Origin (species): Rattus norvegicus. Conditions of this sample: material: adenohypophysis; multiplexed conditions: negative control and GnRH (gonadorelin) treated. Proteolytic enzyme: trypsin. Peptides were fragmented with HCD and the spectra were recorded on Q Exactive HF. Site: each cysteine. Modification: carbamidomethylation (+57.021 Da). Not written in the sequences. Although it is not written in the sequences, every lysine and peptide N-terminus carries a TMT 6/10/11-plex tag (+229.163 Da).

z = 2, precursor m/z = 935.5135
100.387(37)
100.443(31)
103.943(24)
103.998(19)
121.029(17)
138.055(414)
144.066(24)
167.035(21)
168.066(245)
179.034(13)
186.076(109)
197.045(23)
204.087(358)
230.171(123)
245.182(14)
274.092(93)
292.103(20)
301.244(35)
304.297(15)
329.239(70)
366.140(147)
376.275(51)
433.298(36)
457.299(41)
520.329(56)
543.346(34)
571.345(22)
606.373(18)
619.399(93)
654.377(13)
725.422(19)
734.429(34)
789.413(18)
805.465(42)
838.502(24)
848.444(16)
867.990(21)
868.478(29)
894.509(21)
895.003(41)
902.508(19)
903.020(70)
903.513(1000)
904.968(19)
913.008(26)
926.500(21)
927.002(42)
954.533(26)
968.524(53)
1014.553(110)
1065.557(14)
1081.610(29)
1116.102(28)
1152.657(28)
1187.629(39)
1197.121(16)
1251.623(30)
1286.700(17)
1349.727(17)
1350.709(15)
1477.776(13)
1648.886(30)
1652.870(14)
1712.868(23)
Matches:
  VQNM(ox)ALYADVSGK, probability 0.99
Modified residues: oxidation on M4; Theoretical neutral mass: 1869.0072 Da; Matched intensity: 48%; Backbone bonds with an ion: 12 of 12; Organism: Rattus norvegicus; Measured neutral mass: 1869.012 Da; Residues the ladder does not order: none
Peak assignments: cleaved tag (230.17), a(1) (301.24), b(1) (329.24), y(1) (376.28), y(2) (433.30), b(2) (457.30), y(3) (520.33), a(3) (543.35), b(3) (571.35), y(4) (619.40), b(4)-CH4SO (654.38), y(5) (734.43), b(5) (789.41), y(6) (805.47), b(6)-CH4SO (838.50), b(6) (902.51), p-CH4SO 2+ (903.51), p-H2O 2+ (926.50), p-NH3 2+ (927.00), y(7) (968.52), b(7) (1065.56), y(8) (1081.61), y(9) (1152.66), b(9)-CH4SO (1187.63), b(9) (1251.62), b(10)-CH4SO (1286.70), y(11)-CH4SO (1349.73), b(10) (1350.71)